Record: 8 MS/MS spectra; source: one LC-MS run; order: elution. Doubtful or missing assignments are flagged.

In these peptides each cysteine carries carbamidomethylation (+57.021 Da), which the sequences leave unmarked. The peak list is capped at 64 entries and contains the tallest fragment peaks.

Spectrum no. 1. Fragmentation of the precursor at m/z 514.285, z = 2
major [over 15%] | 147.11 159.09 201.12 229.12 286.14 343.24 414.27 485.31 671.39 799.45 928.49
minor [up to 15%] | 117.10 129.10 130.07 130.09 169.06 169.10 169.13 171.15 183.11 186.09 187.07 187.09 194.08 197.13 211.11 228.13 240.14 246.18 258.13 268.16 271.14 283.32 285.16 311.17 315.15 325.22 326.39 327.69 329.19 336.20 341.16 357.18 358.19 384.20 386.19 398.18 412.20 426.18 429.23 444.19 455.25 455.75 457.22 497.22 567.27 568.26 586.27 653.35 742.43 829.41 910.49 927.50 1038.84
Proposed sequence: VQ(deam)GAWAAPVK (99%)
Chemical formula: C48H74N12O13 | Share of listed intensity explained: 83% | Bond coverage: 9 of 9
Assignments:
y1-H2O: 129.10
y1-NH3: 130.09
y1: 147.11
immonium W: 159.09
internal AP: 169.10
internal PV-CO: 169.13
internal Q(deam)G: 187.07
internal PV: 197.13
a2: 201.12
b2-H2O: 211.11
b2: 229.12
internal AAP: 240.14
y2: 246.18
internal AW: 258.13
internal APV: 268.16
b3: 286.14
internal GAW: 315.15
y3-H2O: 325.22
y6-NH3²⁺: 327.69
y6²⁺: 336.20
y3: 343.24
b4: 357.18
internal GAWA: 386.19
y4: 414.27
y5: 485.31
y6: 671.39
y7: 742.43
y8: 799.45
y9: 928.49

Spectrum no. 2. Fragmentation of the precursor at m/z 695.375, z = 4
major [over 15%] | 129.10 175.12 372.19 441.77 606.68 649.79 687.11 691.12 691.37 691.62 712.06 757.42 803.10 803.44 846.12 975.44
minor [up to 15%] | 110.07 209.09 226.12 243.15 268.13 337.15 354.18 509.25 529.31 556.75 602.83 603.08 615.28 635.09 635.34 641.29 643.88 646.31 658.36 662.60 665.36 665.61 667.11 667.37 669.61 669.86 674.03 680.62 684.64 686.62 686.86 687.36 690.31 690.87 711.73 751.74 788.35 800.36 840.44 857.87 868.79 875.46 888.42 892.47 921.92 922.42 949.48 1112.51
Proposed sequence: NKEHHLSDREFVFKEPQQVVRR (90%)
Chemical formula: C122H192N40O35 | Share of listed intensity explained: 63% | Bond coverage: 9 of 21
Assignments:
immonium H: 110.07
y1: 175.12
b2-NH3: 226.12
b2: 243.15
b3-H2O: 354.18
b3: 372.19
y7²⁺: 441.77
b4: 509.25
y14³⁺: 606.68
y10²⁺: 643.88
b5: 646.31
y16³⁺: 674.03
precursor-H2O⁴⁺: 690.87
precursor-NH3⁴⁺: 691.12
precursor-NH3⁴⁺ 13C: 691.37
precursor-NH3⁴⁺ 13C2: 691.62
y17³⁺: 711.73
y18³⁺: 757.42
y19³⁺: 803.10
y19³⁺ 13C: 803.44
y20³⁺: 846.12
b21³⁺: 868.79
b14-H2O²⁺: 875.46

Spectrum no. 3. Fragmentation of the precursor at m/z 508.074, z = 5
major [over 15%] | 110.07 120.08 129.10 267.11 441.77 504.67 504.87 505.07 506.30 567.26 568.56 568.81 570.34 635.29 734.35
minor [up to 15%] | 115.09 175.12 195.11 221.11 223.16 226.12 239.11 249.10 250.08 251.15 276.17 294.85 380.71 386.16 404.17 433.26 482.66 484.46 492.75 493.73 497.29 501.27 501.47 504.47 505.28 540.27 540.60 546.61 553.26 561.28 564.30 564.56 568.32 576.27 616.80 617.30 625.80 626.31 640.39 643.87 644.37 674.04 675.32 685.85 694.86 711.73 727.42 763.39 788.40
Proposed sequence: EHHLSDREFVFKEPQQVVRR (90%)
Chemical formula: C112H174N36O32 | Share of listed intensity explained: 64% | Bond coverage: 9 of 19
Assignments:
immonium H: 110.07
immonium F: 120.08
y1: 175.12
internal HL-CO: 223.16
internal PQ: 226.12
a2: 239.11
b2-H2O: 249.10
internal HL: 251.15
b2: 267.11
internal FK: 276.17
y7³⁺: 294.85
b3-H2O: 386.16
b3: 404.17
y7-NH3²⁺: 433.26
y7²⁺: 441.77
b8-H2O²⁺: 493.73
y8-H2O²⁺: 497.29
precursor-H2O⁵⁺: 504.47
precursor-NH3⁵⁺: 504.67
precursor-NH3⁵⁺ 13C: 504.87
precursor-NH3⁵⁺ 13C2: 505.07
y8²⁺: 506.30
b9-H2O²⁺: 567.26
y9²⁺: 570.34
b9²⁺: 576.27
b10-H2O²⁺: 616.80
b10-NH3²⁺: 617.30
b10²⁺: 625.80
y5-NH3: 640.39
y10²⁺: 643.87
y10²⁺ 13C: 644.37
y16³⁺: 674.04
y17³⁺: 711.73
b12²⁺: 763.39

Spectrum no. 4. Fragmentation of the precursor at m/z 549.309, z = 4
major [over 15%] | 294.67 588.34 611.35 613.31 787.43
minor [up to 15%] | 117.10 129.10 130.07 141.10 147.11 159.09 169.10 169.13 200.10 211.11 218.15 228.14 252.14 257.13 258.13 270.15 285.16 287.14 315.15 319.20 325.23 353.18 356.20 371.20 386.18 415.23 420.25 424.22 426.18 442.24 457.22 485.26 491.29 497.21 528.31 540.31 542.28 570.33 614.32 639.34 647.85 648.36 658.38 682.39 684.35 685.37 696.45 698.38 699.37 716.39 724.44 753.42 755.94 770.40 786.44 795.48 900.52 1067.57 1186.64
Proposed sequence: VQGAWAAPVKSQAIAQPATTAK (99%)
Chemical formula: C98H160N28O29 | Share of listed intensity explained: 78% | Bond coverage: 16 of 21
Assignments:
y1-H2O: 129.10
internal AP-CO: 141.10
y1: 147.11
immonium W: 159.09
internal AP: 169.10
internal QA: 200.10
b2-NH3: 211.11
y2: 218.15
b2: 228.14
internal PAT-H2O: 252.14
internal QGA: 257.13
internal AW: 258.13
internal PAT: 270.15
b3: 285.16
internal SQA: 287.14
y6²⁺: 294.67
internal GAW: 315.15
y3: 319.20
internal PVK: 325.23
b4: 356.20
internal PATT: 371.20
internal GAWA: 386.18
internal KSQA: 415.23
y4: 420.25
y5: 491.29
internal PVKSQ: 540.31
b5: 542.28
y6-H2O: 570.33
y6: 588.34
internal PVKSQA: 611.35
b6: 613.31
b13-NH3²⁺: 639.34
b13²⁺: 647.85
b13²⁺ 13C: 648.36
b7: 684.35
y7-H2O: 698.38
y7-NH3: 699.37
y7: 716.39
y15²⁺: 755.94
y8-NH3: 770.40
y8: 787.43
y9: 900.52
y12: 1186.64

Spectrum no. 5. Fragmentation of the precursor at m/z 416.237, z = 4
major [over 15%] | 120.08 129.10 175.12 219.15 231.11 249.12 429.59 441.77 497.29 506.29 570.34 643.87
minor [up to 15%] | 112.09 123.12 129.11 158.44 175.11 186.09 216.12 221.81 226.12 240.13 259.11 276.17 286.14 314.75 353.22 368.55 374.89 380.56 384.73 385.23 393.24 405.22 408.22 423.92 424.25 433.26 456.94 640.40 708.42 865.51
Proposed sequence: EFVFKEPQQVVRR (99%)
Chemical formula: C76H120N22O20 | Share of listed intensity explained: 69% | Bond coverage: 6 of 12
Assignments:
immonium R-NH3: 112.09
immonium F: 120.08
y1: 175.12
internal PQ: 226.12
a2: 249.12
b2-H2O: 259.11
internal FK: 276.17
y9³⁺: 380.56
y6-NH3²⁺: 384.73
y6²⁺: 393.24
internal FKE: 405.22
y10³⁺: 429.59
y7-NH3²⁺: 433.26
y7²⁺: 441.77
y8-H2O²⁺: 497.29
y8²⁺: 506.29
y9²⁺: 570.34
y5-NH3: 640.40
y10²⁺: 643.87
internal PQQVVR: 708.42
y7-NH3: 865.51

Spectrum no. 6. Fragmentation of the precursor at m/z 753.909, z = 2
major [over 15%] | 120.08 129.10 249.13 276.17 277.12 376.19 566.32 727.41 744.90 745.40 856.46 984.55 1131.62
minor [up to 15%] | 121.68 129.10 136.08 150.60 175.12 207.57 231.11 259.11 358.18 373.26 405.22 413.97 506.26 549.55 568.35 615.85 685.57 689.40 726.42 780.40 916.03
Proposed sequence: EFVFKEPQQ(deam)VVR (50%) or EFVFKEPQ(deam)QVVR (45%)
Assignments for the first candidate:
immonium F: 120.08
y1: 175.12
a2: 249.13
b2-H2O: 259.11
internal FK: 276.17
b2: 277.12
b3-H2O: 358.18
y3: 373.26
b3: 376.19
internal FKE: 405.22
y9²⁺: 566.32
y10²⁺: 615.85
y6: 727.41
precursor-H2O²⁺: 744.90
precursor-NH3²⁺: 745.40
b6: 780.40
y7: 856.46
y8: 984.55
y9: 1131.62

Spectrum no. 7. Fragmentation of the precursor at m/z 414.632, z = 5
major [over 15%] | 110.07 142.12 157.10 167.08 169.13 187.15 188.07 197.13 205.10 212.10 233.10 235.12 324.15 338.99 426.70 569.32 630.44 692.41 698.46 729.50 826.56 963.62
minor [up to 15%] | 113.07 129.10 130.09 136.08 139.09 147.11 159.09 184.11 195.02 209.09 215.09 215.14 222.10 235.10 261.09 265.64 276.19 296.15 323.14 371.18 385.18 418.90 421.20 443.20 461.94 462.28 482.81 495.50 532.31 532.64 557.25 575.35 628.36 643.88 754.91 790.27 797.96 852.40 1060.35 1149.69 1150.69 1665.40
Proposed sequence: ITMEPNPHWHPVLRTLK (99%)
Chemical formula: C95H149N27O23S | Share of listed intensity explained: 41% | Bond coverage: 10 of 16
Assignments:
immonium H: 110.07
y1-H2O: 129.10
y1-NH3: 130.09
y1: 147.11
immonium W: 159.09
a2: 187.15
b2-H2O: 197.13
b2: 215.14
y7³⁺: 276.19
internal PHW: 421.20
y11³⁺: 461.94
y11³⁺ 13C: 462.28
y13³⁺: 532.31
y13³⁺ 13C: 532.64
y9²⁺: 575.35
y5: 630.44
y10²⁺: 643.88
y11²⁺: 692.41
y6: 729.50
y13²⁺: 797.96
y7: 826.56
y8: 963.62
y9: 1149.69
y9 13C: 1150.69

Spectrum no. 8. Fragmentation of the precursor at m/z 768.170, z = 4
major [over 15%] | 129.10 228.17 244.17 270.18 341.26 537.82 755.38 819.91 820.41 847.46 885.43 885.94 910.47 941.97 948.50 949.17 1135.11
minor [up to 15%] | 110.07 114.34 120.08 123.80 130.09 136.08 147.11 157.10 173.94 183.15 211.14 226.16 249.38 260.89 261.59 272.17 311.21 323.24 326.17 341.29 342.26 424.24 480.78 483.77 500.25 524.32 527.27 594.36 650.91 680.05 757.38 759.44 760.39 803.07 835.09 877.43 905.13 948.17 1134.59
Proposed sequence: VKIPLDHGTLLIMEGATQADW(ox)QHRVPK (60%) or VKIPLDHGTLLIMEGATQADWQH(ox)RVPK (15%) or VKIPLDHGTLLIM(ox)EGATQADWQHRVPK (15%)
Assignments for the first candidate:
immonium H: 110.07
y1-H2O: 129.10
y1-NH3: 130.09
y1: 147.11
b2-NH3: 211.14
y2-H2O: 226.16
b2: 228.17
y2: 244.17
b3-H2O: 323.24
internal PLD: 326.17
b3: 341.26
y7²⁺: 483.77
b10²⁺: 537.82
b11²⁺: 594.36
b12²⁺: 650.91
y13²⁺: 755.38
y14²⁺: 819.91
y14²⁺ 13C: 820.41
y15²⁺: 885.43
y15²⁺ 13C: 885.94
y24³⁺: 910.47
y16²⁺: 941.97
y25³⁺: 948.17
y25³⁺ 13C: 948.50
y9-H2O: 1134.59

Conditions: Organism: Homo sapiens. The digesting enzyme was trypsin. Fragmented using HCD.